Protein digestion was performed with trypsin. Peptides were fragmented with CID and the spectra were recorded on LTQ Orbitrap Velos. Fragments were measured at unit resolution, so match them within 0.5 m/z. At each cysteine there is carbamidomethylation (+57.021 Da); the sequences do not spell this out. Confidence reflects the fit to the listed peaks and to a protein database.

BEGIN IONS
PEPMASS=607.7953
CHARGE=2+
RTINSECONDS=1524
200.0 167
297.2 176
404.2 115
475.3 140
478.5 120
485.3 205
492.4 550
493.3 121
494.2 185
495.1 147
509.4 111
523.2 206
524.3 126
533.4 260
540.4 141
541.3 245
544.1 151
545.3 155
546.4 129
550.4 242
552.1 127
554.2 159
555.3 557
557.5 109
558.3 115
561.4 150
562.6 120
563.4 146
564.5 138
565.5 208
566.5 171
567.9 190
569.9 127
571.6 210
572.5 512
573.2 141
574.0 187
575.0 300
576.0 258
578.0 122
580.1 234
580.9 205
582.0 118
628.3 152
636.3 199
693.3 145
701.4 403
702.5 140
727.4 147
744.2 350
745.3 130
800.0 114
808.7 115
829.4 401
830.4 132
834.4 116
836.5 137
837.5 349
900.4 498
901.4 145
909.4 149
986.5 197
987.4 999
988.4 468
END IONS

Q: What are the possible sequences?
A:
#1 NLSAQCQEVR(+10) (very strong, 99%)

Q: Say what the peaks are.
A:
297.2	b3-H2O
494.2	y8^2+
541.3	y4
701.4	y5
702.5	y5 isotope
829.4	y6
830.4	y6 isotope
900.4	y7
901.4	y7 isotope
987.4	y8
988.4	y8 isotope

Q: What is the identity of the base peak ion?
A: The ion y8 gives the peak at m/z 987.4; it corresponds to the last 8 residues (SAQCQEVR), charge 1+.